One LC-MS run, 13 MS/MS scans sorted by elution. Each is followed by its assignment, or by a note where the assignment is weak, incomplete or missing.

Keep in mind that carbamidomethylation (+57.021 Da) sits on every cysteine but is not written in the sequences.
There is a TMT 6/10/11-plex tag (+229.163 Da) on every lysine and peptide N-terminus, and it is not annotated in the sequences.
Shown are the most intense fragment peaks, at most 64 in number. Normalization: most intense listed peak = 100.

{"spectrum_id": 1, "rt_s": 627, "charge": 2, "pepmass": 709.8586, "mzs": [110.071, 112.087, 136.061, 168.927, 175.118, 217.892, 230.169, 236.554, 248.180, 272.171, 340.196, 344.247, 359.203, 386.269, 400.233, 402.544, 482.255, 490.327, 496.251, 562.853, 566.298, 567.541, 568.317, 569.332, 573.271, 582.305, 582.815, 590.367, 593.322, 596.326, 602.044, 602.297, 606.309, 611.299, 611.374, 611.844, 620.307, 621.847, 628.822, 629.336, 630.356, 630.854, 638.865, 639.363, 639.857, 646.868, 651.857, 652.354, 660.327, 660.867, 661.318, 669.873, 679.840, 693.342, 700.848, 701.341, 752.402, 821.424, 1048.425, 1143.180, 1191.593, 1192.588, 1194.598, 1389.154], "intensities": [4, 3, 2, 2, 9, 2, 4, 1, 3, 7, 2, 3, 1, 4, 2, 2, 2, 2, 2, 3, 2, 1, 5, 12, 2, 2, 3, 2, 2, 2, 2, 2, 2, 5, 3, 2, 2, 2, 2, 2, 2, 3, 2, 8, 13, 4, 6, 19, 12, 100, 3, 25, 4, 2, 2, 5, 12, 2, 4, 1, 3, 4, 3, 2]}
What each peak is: 175.118 = y1 +R, 400.233 = y3 +PQ, 568.317 = y5 +PA, 752.402 = y7 +PS, 386.269 = b1 +R, 821.424 = y8-H3PO4, 569.332 = b3-H3PO4, 660.867 = precursor-H3PO4++, 700.848 = precursor-H2O++, 701.341 = precursor-NH3++, 112.087 = imm R-NH3, 230.169 = tag ion
Likeliest peptide: RNS(+79.97)PSPAPQR
Conf.: 0.98

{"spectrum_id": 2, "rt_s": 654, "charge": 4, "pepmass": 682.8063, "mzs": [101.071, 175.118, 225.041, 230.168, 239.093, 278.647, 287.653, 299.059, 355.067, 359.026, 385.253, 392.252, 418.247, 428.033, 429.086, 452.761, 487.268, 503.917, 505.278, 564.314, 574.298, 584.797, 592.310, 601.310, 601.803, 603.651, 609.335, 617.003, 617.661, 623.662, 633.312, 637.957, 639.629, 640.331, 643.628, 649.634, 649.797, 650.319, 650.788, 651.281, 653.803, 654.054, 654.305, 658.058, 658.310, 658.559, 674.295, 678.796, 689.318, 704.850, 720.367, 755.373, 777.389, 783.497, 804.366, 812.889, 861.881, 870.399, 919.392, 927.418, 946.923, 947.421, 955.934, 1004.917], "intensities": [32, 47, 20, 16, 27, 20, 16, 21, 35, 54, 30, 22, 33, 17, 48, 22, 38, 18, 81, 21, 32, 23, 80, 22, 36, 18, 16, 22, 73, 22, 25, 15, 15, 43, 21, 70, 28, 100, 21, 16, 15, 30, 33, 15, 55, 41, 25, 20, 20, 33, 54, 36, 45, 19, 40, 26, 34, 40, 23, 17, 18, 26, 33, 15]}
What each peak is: 175.118 = y1 +R, 385.253 = y3 +PL, 689.318 = y11++, 804.366 = y13++ +TE, 861.881 = y14++ +D, 919.392 = y15++ +D, 651.281 = y16+++ +N, 1004.917 = y17++ +G, 418.247 = b2 +ST, 505.278 = b3 +S, 592.310 = b4 +S, 720.367 = b5 +Q, 777.389 = b6 +G, 674.295 = b17+++, 640.331 = y11-H3PO4++, 704.850 = y12-H3PO4++, 755.373 = y13-H3PO4++, 812.889 = y14-H3PO4++, 870.399 = y15-H3PO4++, 927.418 = y16-H3PO4++, 955.934 = y17-H3PO4++, 487.268 = b3-H2O, 574.298 = b4-H2O, 564.314 = a4, 658.310 = precursor-H3PO4++++, 101.071 = imm Q, 230.168 = tag ion, 658.559 = precursor-H3PO4++++ M+1
Likeliest peptide: STSSQGNDDTESSSHRDRS(+79.97)PLR
Conf.: 0.55
Close rivals: STSSQGNDDTESS(+79.97)SHRDRSPLR - 0.15; STSSQGNDDTESSS(+79.97)HRDRSPLR - 0.15; STSSQGNDDTES(+79.97)SSHRDRSPLR - 0.10

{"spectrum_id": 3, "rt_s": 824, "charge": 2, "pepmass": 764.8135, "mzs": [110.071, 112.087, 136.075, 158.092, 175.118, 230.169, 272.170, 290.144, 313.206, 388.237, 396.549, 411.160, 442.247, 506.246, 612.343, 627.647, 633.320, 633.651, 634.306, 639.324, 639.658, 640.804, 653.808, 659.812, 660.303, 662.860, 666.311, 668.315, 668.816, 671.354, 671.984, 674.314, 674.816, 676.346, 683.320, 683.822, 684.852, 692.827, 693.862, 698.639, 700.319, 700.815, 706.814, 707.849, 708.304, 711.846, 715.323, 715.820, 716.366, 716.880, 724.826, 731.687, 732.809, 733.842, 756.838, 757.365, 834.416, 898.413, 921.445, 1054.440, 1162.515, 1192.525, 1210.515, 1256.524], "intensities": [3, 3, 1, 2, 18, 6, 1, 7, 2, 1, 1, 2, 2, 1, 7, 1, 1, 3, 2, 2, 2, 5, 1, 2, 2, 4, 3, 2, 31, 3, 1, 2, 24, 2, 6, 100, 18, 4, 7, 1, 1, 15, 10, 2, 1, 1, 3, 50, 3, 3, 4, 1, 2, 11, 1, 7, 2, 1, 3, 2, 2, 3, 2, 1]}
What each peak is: 175.118 = y1 +R, 290.144 = y2 +D, 506.246 = b2 +M(+15.99)E, 634.306 = b3 +Q, 898.413 = b5 +TY, 158.092 = y1-NH3, 1054.440 = y9-H3PO4, 442.247 = b2-CH4SO, 671.354 = b4-CH4SO, 834.416 = b5-CH4SO, 921.445 = b6-CH4SO, 1256.524 = b9-H3PO4, 715.820 = precursor-H3PO4++, 732.809 = precursor-CH4SO++, 112.087 = imm R-NH3, 136.075 = imm Y, 230.169 = tag ion
Likeliest peptide: M(+15.99)EQTYSSS(+79.97)DR
Conf.: 0.35
Close rivals: M(+15.99)EQTYSS(+79.97)SDR - 0.30; M(+15.99)EQTYS(+79.97)SSDR - 0.30

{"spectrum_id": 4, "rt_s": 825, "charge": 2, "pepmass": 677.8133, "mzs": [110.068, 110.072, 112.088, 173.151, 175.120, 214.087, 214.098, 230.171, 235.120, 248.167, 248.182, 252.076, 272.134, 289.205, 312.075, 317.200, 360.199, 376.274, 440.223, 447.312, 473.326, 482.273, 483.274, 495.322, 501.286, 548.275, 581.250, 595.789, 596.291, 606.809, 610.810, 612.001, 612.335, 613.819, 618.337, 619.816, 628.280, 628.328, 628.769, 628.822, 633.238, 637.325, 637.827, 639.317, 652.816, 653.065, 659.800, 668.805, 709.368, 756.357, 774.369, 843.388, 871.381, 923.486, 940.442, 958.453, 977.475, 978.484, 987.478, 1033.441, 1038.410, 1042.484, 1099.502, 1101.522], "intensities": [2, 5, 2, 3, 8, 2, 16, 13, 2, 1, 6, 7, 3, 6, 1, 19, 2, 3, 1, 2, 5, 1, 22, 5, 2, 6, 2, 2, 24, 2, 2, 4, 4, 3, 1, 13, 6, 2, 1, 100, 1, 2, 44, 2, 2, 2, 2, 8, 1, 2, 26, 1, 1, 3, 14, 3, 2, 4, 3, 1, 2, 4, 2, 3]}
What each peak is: 175.120 = y1 +R, 360.199 = y3 +AN, 548.275 = y5 +ST, 774.369 = y7 +PE, 1038.410 = y9 +PS(+79.97), 317.200 = b1 +S, 581.250 = b3 +PS(+79.97), 272.134 = y2-NH3, 756.357 = y7-H2O, 843.388 = y8-H3PO4, 940.442 = y9-H3PO4, 483.274 = b3-H3PO4, 709.368 = b5-H3PO4, 289.205 = a1, 628.822 = precursor-H3PO4++, 668.805 = precursor-H2O++, 230.171 = tag ion
Likeliest peptide: SPS(+79.97)PESTANR
Conf.: 0.99

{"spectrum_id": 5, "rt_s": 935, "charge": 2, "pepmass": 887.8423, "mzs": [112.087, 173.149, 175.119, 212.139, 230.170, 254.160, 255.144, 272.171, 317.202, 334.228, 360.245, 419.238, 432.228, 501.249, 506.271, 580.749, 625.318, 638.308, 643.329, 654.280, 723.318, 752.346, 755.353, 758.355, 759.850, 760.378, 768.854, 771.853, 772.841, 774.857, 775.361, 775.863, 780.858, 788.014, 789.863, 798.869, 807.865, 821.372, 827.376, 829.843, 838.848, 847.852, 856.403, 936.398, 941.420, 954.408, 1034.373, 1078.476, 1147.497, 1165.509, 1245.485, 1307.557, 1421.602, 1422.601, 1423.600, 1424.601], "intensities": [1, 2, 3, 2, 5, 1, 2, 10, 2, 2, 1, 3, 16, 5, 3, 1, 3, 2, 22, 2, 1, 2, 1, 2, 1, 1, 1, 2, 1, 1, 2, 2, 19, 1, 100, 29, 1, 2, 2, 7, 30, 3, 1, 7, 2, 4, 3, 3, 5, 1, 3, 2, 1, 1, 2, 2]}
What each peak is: 175.119 = y1 +R, 272.171 = y2 +P, 419.238 = y3 +F, 506.271 = y4 +S, 643.329 = y5 +H, 758.355 = y6 +D, 317.202 = b1 +S, 432.228 = b2 +D, 254.160 = y2-H2O, 255.144 = y2-NH3, 625.318 = y5-H2O, 827.376 = y7-H3PO4, 941.420 = y8-H3PO4, 1078.476 = y9-H3PO4, 1245.485 = y10-H3PO4, 501.249 = b3-H3PO4, 638.308 = b4-H3PO4, 752.346 = b5-H3PO4, 1034.373 = b7-H3PO4, 838.848 = precursor-H3PO4++, 112.087 = imm R-NH3, 230.170 = tag ion
Likeliest peptide: SDS(+79.97)HNS(+79.97)DHSFPR
Conf.: 0.98

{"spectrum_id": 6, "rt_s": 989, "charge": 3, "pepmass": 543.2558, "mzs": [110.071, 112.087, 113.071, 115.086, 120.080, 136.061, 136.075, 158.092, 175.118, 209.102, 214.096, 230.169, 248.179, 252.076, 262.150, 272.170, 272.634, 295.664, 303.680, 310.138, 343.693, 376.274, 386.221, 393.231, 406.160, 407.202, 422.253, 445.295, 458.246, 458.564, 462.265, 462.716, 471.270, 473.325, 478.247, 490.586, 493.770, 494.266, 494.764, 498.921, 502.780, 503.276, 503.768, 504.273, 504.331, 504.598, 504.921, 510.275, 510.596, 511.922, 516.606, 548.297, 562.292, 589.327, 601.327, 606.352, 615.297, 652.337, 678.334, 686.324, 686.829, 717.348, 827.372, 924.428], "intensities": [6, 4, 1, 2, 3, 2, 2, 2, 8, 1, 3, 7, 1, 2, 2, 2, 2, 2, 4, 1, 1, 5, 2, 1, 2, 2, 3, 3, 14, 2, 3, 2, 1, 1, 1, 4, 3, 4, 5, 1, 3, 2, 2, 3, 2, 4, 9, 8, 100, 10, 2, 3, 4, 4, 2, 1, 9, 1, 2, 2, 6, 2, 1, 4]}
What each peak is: 175.118 = y1 +R, 393.231 = b1 +Y, 606.352 = b3 +GR, 303.680 = b3++, 458.246 = b6++ +PPD, 562.292 = b8++ +AH, 158.092 = y1-NH3, 407.202 = y3-H3PO4, 272.634 = y4-H3PO4++, 615.297 = y5-H3PO4, 827.372 = y7-H3PO4, 924.428 = y8-H3PO4, 462.716 = y8-H3PO4++, 589.327 = b3-NH3, 343.693 = b4-NH3++, 678.334 = b10-H3PO4++, 510.596 = precursor-H3PO4+++, 209.102 = int(AH), 310.138 = int(PPD), 110.071 = imm H, 112.087 = imm R-NH3, 136.075 = imm Y, 230.169 = tag ion
Likeliest peptide: YGRPPDAHYS(+79.97)R
Conf.: 0.99

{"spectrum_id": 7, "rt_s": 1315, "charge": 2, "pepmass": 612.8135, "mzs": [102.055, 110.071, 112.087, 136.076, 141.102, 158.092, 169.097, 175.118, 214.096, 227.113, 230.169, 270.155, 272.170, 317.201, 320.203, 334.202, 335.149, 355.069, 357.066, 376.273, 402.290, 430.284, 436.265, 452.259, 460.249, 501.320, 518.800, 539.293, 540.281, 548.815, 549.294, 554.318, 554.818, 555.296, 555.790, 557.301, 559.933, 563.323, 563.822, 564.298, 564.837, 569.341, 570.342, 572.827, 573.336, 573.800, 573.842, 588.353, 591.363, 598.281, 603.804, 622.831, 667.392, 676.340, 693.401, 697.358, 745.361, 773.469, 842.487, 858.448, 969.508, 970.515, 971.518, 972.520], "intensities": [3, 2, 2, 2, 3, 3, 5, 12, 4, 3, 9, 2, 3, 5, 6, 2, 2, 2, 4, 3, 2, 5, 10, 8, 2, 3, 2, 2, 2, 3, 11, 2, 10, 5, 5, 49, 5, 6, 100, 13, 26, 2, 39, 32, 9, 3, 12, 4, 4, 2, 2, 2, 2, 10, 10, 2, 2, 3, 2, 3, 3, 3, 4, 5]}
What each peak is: 175.118 = y1 +R, 460.249 = y4 +PST, 557.301 = y5 +P, 317.201 = b1 +S, 430.284 = b2 +L, 501.320 = b3 +A, 158.092 = y1-NH3, 539.293 = y5-H2O, 697.358 = y7-H3PO4, 570.342 = b4-H3PO4, 667.392 = b5-H3PO4, 402.290 = a2, 563.822 = precursor-H3PO4++, 603.804 = precursor-H2O++, 112.087 = imm R-NH3, 230.169 = tag ion
Likeliest peptide: SLAS(+79.97)PPSTR
Conf.: 0.99

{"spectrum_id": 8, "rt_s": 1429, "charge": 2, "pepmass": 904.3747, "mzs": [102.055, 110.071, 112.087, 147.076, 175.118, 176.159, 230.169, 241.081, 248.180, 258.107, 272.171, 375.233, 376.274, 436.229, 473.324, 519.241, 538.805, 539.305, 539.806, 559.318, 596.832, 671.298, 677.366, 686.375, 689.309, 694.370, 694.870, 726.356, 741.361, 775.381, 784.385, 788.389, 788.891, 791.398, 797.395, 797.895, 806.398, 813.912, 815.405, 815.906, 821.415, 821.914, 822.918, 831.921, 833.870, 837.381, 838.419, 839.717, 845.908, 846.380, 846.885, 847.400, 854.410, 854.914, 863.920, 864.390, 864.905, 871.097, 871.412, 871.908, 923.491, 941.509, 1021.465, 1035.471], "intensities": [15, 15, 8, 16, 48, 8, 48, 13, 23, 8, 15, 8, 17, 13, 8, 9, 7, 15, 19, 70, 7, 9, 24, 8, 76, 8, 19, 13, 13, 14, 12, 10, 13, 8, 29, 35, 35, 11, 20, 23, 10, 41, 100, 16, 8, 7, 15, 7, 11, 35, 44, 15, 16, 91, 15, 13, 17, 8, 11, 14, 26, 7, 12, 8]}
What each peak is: 175.118 = y1 +R, 375.233 = y3 +SI, 559.318 = y5 +PS, 1021.465 = y9, 519.241 = b2 +CE, 923.491 = y9-H3PO4, 689.309 = b4-H3PO4, 102.055 = imm E, 112.087 = imm R-NH3, 230.169 = tag ion
Likeliest peptide: CETS(+79.97)PPST(+79.97)PSSIR
Conf.: 0.55
Close rivals: CETS(+79.97)PPS(+79.97)TPSSIR - 0.20; CET(+79.97)SPPST(+79.97)PSSIR - 0.05; none of these - 0.20

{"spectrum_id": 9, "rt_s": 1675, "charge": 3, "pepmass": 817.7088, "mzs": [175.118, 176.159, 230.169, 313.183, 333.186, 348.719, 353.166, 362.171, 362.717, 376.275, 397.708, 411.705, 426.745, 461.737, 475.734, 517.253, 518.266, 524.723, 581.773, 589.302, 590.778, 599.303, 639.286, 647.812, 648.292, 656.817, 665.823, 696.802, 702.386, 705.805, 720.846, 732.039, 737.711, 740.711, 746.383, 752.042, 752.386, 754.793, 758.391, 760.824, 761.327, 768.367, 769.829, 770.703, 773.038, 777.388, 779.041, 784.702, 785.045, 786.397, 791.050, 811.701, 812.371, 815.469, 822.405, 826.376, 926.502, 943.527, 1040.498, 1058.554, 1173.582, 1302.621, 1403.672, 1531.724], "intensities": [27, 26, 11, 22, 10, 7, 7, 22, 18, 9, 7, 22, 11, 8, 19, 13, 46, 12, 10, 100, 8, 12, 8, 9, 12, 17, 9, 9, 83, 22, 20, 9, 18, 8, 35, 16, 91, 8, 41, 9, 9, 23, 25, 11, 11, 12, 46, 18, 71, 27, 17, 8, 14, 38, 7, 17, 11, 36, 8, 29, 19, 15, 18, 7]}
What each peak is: 175.118 = y1 +R, 333.186 = y3 +SA, 518.266 = y5 +GQ, 589.302 = y6 +A, 702.386 = y7 +I, 815.469 = y8 +L, 943.527 = y9 +Q, 1058.554 = y10 +D, 1173.582 = y11 +D, 1302.621 = y12 +E, 1403.672 = y13 +T, 1531.724 = y14 +Q, 524.723 = b6++, 754.793 = b10++, 926.502 = y9-NH3, 362.171 = b4-H3PO4++, 822.405 = b5-H3PO4, 411.705 = b5-H3PO4++, 475.734 = b6-H3PO4++, 590.778 = b8-H3PO4++, 648.292 = b9-H3PO4++, 705.805 = b10-H3PO4++, 769.829 = b11-H3PO4++, 826.376 = b12-H3PO4++, 785.045 = precursor-H3PO4+++, 811.701 = precursor-H2O+++, 230.169 = tag ion
Likeliest peptide: S(+79.97)RTS(+79.97)VQTEDDQLIAGQSAR
Conf.: 0.70
Close rivals: S(+79.97)RT(+79.97)SVQTEDDQLIAGQSAR - 0.20; SRT(+79.97)S(+79.97)VQTEDDQLIAGQSAR - 0.10

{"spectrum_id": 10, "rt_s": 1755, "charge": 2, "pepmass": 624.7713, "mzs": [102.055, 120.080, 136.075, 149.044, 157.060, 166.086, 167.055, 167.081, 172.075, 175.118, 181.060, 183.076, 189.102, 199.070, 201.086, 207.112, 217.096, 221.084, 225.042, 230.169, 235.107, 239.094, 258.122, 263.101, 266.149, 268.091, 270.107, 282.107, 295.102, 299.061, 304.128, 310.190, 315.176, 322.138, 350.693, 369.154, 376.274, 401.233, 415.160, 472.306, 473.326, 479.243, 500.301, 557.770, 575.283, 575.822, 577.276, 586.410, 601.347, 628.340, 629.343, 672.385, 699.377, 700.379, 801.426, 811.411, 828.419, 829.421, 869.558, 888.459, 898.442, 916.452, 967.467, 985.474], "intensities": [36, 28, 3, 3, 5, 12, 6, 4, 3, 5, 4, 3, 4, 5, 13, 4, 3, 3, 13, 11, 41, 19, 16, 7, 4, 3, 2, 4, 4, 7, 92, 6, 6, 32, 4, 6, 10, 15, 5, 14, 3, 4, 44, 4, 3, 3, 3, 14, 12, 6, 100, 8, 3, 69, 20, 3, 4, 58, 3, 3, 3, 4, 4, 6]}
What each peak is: 166.086 = y1 +F, 401.233 = b3 +GGG, 500.301 = b4 +V, 629.343 = b5 +E, 700.379 = b6 +A, 829.421 = b7 +E, 916.452 = b8 +S, 235.107 = y2-H3PO4, 322.138 = y3-H3PO4, 811.411 = b7-H2O, 898.442 = b8-H2O, 985.474 = b9-H3PO4, 472.306 = a4, 601.347 = a5, 672.385 = a6, 801.426 = a7, 888.459 = a8, 183.076 = int(EA-H2O), 201.086 = int(EA), 102.055 = imm E, 120.080 = imm F, 230.169 = tag ion
Likeliest peptide: GGGVEAESS(+79.97)F
Conf.: 0.99

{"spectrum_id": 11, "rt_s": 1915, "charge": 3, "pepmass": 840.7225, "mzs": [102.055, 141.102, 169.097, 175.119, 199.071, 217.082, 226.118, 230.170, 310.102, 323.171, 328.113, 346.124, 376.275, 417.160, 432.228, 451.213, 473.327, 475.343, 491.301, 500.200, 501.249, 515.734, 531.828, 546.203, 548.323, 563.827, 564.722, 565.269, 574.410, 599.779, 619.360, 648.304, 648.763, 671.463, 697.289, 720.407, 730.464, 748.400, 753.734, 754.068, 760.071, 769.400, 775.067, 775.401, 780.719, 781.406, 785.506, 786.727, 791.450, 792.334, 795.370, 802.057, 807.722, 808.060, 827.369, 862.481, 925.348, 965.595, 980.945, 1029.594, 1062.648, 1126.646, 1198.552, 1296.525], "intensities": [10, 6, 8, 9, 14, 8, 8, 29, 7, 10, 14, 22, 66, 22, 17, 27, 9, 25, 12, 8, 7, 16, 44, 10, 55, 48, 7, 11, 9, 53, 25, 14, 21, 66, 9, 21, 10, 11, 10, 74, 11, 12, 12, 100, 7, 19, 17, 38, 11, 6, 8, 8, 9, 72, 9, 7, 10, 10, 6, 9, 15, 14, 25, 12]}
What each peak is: 376.275 = y1 +K, 475.343 = y2 +V, 574.410 = y3 +V, 671.463 = y4 +P, 785.506 = y5 +N, 1029.594 = y7 +PM(+15.99), 1126.646 = y8 +P, 563.827 = y8++, 432.228 = b2 +SD, 500.200 = b6++, 564.722 = b7++ +E, 925.348 = b13++, 965.595 = y7-CH4SO, 1062.648 = y8-CH4SO, 531.828 = y8-CH4SO++, 501.249 = b3-H3PO4, 451.213 = b6-H3PO4++, 515.734 = b7-H3PO4++, 565.269 = b8-H3PO4++, 1296.525 = b9-H3PO4, 648.763 = b9-H3PO4++, 697.289 = b10-H3PO4++, 808.060 = precursor-H3PO4+++, 102.055 = imm E, 230.170 = tag ion
Likeliest peptide: SDS(+79.97)REDEVS(+79.97)PPM(+15.99)NPVVK
Conf.: 0.95

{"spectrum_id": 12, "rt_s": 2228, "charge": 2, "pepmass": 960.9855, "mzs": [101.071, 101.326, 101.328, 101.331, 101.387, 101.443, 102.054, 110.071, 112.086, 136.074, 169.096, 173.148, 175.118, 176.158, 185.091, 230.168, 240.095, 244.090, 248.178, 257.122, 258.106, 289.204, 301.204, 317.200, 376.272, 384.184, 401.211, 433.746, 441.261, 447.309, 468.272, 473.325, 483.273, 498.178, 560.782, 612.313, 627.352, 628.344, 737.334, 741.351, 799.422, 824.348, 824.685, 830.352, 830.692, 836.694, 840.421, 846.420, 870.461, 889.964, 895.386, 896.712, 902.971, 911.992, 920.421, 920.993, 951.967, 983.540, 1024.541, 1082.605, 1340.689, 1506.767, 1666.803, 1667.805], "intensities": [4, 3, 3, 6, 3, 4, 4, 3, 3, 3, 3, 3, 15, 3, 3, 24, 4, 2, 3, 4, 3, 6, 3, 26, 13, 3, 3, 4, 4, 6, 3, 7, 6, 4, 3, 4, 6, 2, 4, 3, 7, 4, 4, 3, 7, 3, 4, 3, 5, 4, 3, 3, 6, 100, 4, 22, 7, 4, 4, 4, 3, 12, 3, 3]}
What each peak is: 175.118 = y1 +R, 401.211 = y3 +PE, 799.422 = y7, 870.461 = y8 +A, 983.540 = y9 +I, 1082.605 = y10 +V, 1340.689 = y12 +EE, 317.200 = b1 +S, 384.184 = y3-NH3, 1506.767 = y14-H3PO4, 483.273 = b3-H3PO4, 612.313 = b4-H3PO4, 741.351 = b5-H3PO4, 840.421 = b6-H3PO4, 1024.541 = b8-H3PO4, 289.204 = a1, 911.992 = precursor-H3PO4++, 951.967 = precursor-H2O++, 169.096 = int(AP), 185.091 = int(PS), 102.054 = imm E, 112.086 = imm R-NH3, 230.168 = tag ion
Likeliest peptide: SPS(+79.97)EEVIAPSITPER
Conf.: 0.90

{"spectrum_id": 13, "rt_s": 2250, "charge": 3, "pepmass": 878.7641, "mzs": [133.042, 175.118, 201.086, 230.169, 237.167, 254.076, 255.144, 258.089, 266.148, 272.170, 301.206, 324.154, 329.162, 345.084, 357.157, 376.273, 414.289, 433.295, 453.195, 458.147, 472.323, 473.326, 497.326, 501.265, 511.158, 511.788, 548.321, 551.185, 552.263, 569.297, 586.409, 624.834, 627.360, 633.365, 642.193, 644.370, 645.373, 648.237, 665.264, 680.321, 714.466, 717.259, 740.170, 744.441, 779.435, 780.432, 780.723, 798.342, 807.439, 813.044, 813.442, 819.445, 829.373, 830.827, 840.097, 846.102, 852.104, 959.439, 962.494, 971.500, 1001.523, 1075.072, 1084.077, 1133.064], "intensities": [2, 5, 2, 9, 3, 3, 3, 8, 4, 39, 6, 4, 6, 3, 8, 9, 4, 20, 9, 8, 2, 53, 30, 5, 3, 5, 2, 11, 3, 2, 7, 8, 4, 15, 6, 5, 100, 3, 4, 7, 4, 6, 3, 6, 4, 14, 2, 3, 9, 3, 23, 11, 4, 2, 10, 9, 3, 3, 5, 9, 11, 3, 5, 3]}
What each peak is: 175.118 = y1 +R, 272.170 = y2 +P, 569.297 = y5 +PAE, 779.435 = y7 +PL, 511.788 = y9++ +SR, 624.834 = y11++ +PE, 780.432 = y14++ +PLT, 301.206 = b1 +A, 414.289 = b2 +L, 255.144 = y2-NH3, 971.500 = y18-H3PO4++, 497.326 = b3-H3PO4, 1133.064 = b19-H3PO4++, 846.102 = precursor-H3PO4+++, 230.169 = tag ion
Likeliest peptide: ALT(+79.97)PESS(+79.97)PLTPESRPLPAEPR
Conf.: 0.80
Close rivals: ALT(+79.97)PES(+79.97)SPLTPESRPLPAEPR - 0.15

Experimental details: The biological material was derived from Danio rerio. Proteins were subjected to digestion with trypsin. The fragmentation method was HCD, and the measurements were made on Q Exactive Plus.